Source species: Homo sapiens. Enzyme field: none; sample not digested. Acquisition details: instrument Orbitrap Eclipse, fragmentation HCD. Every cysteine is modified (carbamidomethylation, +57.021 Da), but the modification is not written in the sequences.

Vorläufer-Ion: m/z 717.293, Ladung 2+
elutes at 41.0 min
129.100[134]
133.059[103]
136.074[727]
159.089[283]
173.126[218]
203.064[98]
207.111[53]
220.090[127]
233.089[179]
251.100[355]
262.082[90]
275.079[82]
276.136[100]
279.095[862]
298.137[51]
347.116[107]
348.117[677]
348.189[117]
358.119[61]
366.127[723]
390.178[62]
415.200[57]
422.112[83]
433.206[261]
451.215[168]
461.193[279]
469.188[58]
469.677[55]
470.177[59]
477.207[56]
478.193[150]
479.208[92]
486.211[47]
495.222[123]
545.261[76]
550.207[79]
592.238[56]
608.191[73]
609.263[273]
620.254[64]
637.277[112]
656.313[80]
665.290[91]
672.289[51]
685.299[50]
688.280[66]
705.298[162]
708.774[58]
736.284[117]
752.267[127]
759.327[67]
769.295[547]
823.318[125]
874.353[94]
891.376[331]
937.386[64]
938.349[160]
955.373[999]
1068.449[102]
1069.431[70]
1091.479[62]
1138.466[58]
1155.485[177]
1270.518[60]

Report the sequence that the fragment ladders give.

Precursor m/z 717.293, charge 2+, neutral mass 1432.571 Da.

With water plus a proton (19.018) as the starting point, the y ladder from the C-terminus reads:
y1 133.059: +114.041 = N
y2 220.090: +87.031 = S
y3 348.189: +128.099 = K
y4 495.222: +147.033 = M(+15.99)
y5 609.263: +114.041 = N
y6 769.295: +160.032 = C(+57.02)
y7 955.373: +186.078 = W
y8 1068.449: +113.076 = L/I
y9 1155.485: +87.036 = S
y10 1270.518: +115.033 = D
Last y -> MH+ (whole peptide): 163.06 = Y

From the N-terminus, the b series, with one proton (1.007) as its origin:
b2 279.095: +278.088 = tentatively D + Y, or M + M(+15.99), order unknown
b3 366.127: +87.032 = S
b4 479.208: +113.081 = L/I
b5 665.290: +186.082 = W

The peptide in the match is YDSIWCNM[+15.9949]KSN, at 1432.575 Da by calculation. These steps cannot tell L from I.

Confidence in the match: confident, 99%
Peak labels: 133.059 = y1+, 220.090 = y2+, 348.189 = y3+, 495.222 = y4+, 609.263 = y5+, 769.295 = y6+, 955.373 = y7+, 478.193 = y7++, 1068.449 = y8+, 1155.485 = y9+, 1270.518 = y10+, 279.095 = b2+, 366.127 = b3+, 479.208 = b4+, 665.290 = b5+, 203.064 = y2-NH3+, 477.207 = y4-H2O+, 545.261 = y5-CH4SO+, 592.238 = y5-NH3+, 705.298 = y6-CH4SO+, 752.267 = y6-NH3+, 891.376 = y7-CH4SO+, 938.349 = y7-NH3+, 469.188 = y7-H2O++, 469.677 = y7-NH3++, 1138.466 = y9-NH3+, 348.117 = b3-H2O+, 461.193 = b4-H2O+, 251.100 = a2+, 451.215 = a4+, 708.774 = parent-NH3++, 262.082 = NM[+15.9949] internal, 275.079 = CN internal, 276.136 = M[+15.9949]K internal, 347.116 = WC internal, 390.178 = NM[+15.9949]K internal, 422.112 = CNM[+15.9949] internal, 550.207 = CNM[+15.9949]K internal, 608.191 = WCNM[+15.9949] internal, 136.074 = imm(Y), 159.089 = imm(W), 470.177 = y7-NH3++ isotope